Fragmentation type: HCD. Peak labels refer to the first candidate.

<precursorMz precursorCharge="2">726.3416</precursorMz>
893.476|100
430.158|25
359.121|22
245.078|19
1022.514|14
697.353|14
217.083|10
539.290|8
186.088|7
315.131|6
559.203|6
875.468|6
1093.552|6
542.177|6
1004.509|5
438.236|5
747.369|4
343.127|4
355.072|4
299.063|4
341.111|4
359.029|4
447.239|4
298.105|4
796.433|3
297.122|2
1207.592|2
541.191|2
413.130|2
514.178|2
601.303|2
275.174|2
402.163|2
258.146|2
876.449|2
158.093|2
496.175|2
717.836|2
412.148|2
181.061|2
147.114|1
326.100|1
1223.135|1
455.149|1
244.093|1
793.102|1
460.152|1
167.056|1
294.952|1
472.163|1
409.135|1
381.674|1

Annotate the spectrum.
147.11 y1 | 275.17 y2 | 438.24 y3 | 539.29 y4 | 697.35 y6 | 796.43 y7 | 893.48 y8 | 447.24 y8++ | 1022.51 y9 | 1093.55 y10 | 1207.59 y11 | 245.08 b2 | 359.12 b3 | 430.16 b4 | 559.20 b5 | 258.15 y2-NH3 | 875.47 y8-H2O | 876.45 y8-NH3 | 1004.51 y9-H2O | 341.11 b3-H2O | 412.15 b4-H2O | 413.13 b4-NH3 | 541.19 b5-H2O | 542.18 b5-NH3 | 217.08 a2 | 402.16 a4 | 717.84 precursor-NH3++ | 158.09 internal-NA-CO | 186.09 internal-NA | 244.09 internal-EN | 297.12 internal-ENA-H2O | 315.13 internal-ENA

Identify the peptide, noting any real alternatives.
DENAEPVGTTYQK (prob. 99%)

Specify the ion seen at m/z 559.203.
m/z 559.203, ion b5, the first 5 residues (DENAE), charge 1+.

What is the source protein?
Drebrin (DBN1, Q16643), residues 153 to 165.

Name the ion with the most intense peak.
You are looking at y8 at m/z 893.476, which corresponds to the last 8 residues (PVGTTYQK), charge 1+.

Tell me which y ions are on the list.
y1, y2, y3, y4, y6, y7, y8, y9, y10 and y11.